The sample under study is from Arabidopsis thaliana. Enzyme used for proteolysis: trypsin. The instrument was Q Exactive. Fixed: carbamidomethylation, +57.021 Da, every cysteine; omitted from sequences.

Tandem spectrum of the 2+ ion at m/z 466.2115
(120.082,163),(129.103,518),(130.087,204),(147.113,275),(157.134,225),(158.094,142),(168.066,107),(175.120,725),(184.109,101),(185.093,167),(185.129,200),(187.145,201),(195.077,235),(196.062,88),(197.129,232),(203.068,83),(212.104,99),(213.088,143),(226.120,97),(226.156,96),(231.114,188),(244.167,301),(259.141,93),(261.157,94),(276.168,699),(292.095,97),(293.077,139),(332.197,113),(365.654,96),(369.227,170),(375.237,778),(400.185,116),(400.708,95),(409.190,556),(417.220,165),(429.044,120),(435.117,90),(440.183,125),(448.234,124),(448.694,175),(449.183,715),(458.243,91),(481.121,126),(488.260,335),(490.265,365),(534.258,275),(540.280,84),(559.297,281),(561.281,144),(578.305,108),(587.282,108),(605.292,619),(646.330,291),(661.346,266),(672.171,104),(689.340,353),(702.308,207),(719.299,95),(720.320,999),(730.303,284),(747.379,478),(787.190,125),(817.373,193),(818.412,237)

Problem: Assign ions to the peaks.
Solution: 720.320 [y6], 375.237 [y3], 175.120 [y1], 276.168 [y2], 605.292 [y5], 409.190 [y7++], 490.265 [y4], 195.077 [b2-NH3], 702.308 [y6-H2O], 817.373 [y7], 158.094 [y1-NH3], 400.185 [y7-H2O++], 587.282 [y5-H2O], 184.109 [a2], 212.104 [b2], 259.141 [y2-NH3]

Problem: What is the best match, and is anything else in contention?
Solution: NPDDDVTR [confident]

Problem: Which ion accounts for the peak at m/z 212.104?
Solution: You are looking at b2 at m/z 212.104, which corresponds to the first 2 residues (NP), charge 1+.

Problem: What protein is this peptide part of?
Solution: Glycine--tRNA ligase, chloroplastic/mitochondrial 2 (EDD1, Q8L785), residues 59 to 66 (shared; other genes: 4).

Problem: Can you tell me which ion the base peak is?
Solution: m/z 720.320 = y6; the last 6 residues (DDDVTR), charge 1+.

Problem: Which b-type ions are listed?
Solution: b2.